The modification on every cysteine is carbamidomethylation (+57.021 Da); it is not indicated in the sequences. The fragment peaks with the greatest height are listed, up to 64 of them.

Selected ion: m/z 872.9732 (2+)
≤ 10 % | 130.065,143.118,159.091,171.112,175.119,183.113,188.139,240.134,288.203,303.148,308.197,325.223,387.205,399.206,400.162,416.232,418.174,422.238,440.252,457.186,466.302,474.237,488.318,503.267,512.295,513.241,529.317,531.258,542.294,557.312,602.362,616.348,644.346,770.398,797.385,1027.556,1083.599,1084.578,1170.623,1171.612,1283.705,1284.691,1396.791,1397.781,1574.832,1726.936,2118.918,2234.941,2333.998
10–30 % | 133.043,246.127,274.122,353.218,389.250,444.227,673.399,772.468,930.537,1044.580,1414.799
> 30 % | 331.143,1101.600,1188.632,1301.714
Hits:
1) GICILSGNGTVANVTLR (high)
Modifications: only the fixed ones | Molecular formula: C73H129N23O24S | Error: +1.0 ppm | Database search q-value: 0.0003 | Measured neutral mass: 1743.932 Da | Order not fixed by the main ion series: G1-I2, G9-T10
Ions assigned:
175.119  y1
288.203  y2
389.250  y3
488.318  y4
602.362  y5
673.399  y6
772.468  y7
930.537  y9
1044.580  y10
1101.600  y11
1188.632  y12
1301.714  y13
1414.799  y14
1574.832  y15
171.112  b2
331.143  b3
444.227  b4
557.312  b5
644.346  b6
1027.556  y10-17
1083.599  y11-18
1084.578  y11-17
542.294  y11-18^2
1170.623  y12-18
1171.612  y12-17
1283.705  y13-18
1284.691  y13-17
1396.791  y14-18
1397.781  y14-17
143.118  a2
303.148  a3
416.232  a4
529.317  a5
616.348  a6
246.127  internal-IC-28
274.122  internal-IC
387.205  internal-ICI
474.237  internal-CILS
133.043  imm(C(cam))

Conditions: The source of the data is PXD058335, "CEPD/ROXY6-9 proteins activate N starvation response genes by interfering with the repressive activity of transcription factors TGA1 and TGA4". Taxon: Arabidopsis thaliana. Sample conditions: strain: Col-0; material: root; treatment: biotin 150 µM, 1 h; extract: streptavidin pull-down of biotinylated proteins. Proteins were subjected to digestion with trypsin. The instrument used was Q Exactive HF. Peaks come from MaxQuant's processed lists, in which most multiply charged fragments are given as 1+.